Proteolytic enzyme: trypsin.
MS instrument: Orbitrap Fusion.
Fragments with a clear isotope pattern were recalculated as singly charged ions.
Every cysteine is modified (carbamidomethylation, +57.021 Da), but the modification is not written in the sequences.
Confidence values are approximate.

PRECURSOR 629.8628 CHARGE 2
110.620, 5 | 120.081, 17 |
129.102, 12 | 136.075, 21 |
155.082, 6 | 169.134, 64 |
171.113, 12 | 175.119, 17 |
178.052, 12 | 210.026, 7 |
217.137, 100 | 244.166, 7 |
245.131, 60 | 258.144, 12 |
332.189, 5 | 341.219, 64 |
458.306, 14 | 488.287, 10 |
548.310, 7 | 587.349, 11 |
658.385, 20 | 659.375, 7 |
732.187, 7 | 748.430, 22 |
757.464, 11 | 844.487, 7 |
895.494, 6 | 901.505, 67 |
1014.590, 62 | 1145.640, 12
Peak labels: 171.113 -> internal LG; 175.119 -> y1; 217.137 -> a2; 245.131 -> b2; 258.144 -> internal LGS; 458.306 -> y4; 587.349 -> y5; 658.385 -> y6; 844.487 -> y8; 901.505 -> y9; 1014.590 -> y10; 1145.640 -> y11
Potential peptides:
1. LMLGSVAEGLIR (firm)
Modified residues: none; Molecular formula: C55H99N15O16S; Bonds covered: 8 of 11; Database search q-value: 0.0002